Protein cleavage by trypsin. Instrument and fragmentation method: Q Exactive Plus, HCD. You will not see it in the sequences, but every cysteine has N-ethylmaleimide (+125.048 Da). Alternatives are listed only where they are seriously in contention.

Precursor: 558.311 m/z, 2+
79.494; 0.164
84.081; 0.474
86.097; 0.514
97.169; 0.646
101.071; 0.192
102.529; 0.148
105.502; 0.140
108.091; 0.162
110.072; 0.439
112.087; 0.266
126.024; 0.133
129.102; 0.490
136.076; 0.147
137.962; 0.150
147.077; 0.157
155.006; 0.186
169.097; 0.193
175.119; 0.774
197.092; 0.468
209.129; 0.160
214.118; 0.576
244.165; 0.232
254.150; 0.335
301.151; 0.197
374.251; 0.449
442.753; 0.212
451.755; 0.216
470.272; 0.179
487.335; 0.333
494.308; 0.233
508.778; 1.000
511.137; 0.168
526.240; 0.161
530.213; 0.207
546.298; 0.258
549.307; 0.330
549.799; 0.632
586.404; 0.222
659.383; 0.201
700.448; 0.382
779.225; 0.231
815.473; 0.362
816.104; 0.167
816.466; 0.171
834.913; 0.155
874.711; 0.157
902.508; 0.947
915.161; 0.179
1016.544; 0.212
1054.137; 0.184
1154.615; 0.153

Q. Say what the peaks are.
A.
m/z 175.119: y1
m/z 374.251: y3
m/z 487.335: y4
m/z 586.404: y5
m/z 700.448: y6
m/z 815.473: y7
m/z 902.508: y8
m/z 451.755: y8(2+)
m/z 1016.544: y9
m/z 508.778: y9(2+)
m/z 214.118: b2
m/z 301.151: b3
m/z 442.753: y8-H2O(2+)
m/z 197.092: b2-NH3
m/z 549.307: precursor-H2O(2+)
m/z 549.799: precursor-NH3(2+)
m/z 84.081: Imm-K-NH3
m/z 86.097: Imm-L/I
m/z 112.087: Imm-R-NH3

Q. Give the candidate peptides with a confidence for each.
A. VNSDNVIAKR
Match probability: 0.99

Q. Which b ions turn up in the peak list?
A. b2 and b3.

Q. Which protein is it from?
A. Transcriptional regulator ATRX homolog (XNP, Q9GQN5), residues 784 to 793.

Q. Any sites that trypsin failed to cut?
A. 1 left uncut: after K9.

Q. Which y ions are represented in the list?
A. y1, y3, y4, y5, y6, y7, y8 and y9.